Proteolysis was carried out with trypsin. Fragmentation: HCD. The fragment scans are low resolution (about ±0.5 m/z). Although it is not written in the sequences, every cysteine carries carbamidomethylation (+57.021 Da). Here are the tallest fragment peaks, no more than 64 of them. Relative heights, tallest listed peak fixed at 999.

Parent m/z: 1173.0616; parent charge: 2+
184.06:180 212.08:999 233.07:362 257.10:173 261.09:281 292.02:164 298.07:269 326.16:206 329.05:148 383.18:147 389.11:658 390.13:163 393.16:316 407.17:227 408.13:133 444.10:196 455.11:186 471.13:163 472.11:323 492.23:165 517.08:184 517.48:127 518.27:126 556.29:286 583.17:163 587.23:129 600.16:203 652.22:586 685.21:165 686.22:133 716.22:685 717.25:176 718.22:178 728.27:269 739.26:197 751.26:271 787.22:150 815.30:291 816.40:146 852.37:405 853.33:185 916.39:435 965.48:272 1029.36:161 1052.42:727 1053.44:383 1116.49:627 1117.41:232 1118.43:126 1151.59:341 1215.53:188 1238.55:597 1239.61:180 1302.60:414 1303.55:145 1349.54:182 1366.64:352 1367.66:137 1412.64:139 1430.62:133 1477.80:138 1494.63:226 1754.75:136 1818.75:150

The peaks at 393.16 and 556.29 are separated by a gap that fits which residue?
It works out to 163.13, which fits tyrosine (Y) (residue mass 163.06).

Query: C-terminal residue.
Lysine, i.e. K.

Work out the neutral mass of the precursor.
In daltons, 2344.109, from (m/z − 1.00728) × 2.

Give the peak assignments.
y3 (393.16) | y4 (556.29) | y5 (716.22) | y6 (815.30) | y7 (916.39) | y8 (1029.36) | y9 (1116.49) | y10 (1215.53) | y11 (1302.60) | y11 2+ (652.22) | y12 (1430.62) | y15 (1818.75) | b7 (787.22) | y14-H2O 2+ (852.37) | b3-H2O (298.07) | b13-NH3 or y12-H2O (1412.64) | y5 isotope (717.25) | y6 isotope (816.40) | y9 isotope (1117.41) | y11 isotope (1303.55)

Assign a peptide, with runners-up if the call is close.
DSLPNPYQQSVSLTVCYM(+15.99)VK (0.99)